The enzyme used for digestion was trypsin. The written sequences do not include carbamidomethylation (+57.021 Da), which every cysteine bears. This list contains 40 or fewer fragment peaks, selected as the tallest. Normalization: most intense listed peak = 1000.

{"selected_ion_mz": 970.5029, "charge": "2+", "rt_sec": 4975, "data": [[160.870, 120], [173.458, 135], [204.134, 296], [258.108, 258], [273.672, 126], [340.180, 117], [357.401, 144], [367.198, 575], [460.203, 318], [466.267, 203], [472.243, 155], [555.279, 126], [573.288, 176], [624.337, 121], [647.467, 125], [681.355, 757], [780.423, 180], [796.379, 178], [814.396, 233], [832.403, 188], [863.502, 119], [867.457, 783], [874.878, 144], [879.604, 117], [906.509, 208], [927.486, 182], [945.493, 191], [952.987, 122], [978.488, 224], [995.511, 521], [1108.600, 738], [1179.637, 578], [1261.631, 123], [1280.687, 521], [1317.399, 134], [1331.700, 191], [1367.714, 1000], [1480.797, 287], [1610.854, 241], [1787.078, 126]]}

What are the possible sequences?
TTQELSTALQSVGSAVYGK, 0.99

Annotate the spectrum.
204.134 = y2 | 367.198 = y3 | 466.267 = y4 | 624.337 = y6 | 681.355 = y7 | 780.423 = y8 | 867.457 = y9 | 995.511 = y10 | 1108.600 = y11 | 1179.637 = y12 | 1280.687 = y13 | 1367.714 = y14 | 1480.797 = y15 | 460.203 = b4 | 573.288 = b5 | 832.403 = b8 | 945.493 = b9 | 978.488 = y10-NH3 | 555.279 = b5-H2O | 814.396 = b8-H2O | 927.486 = b9-H2O | 258.108 = int. QE | 472.243 = int. TQEL

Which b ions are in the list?
b4, b5, b8 and b9.

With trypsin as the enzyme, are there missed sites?
None.

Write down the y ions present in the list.
y2, y3, y4, y6, y7, y8, y9, y10, y11, y12, y13, y14 and y15.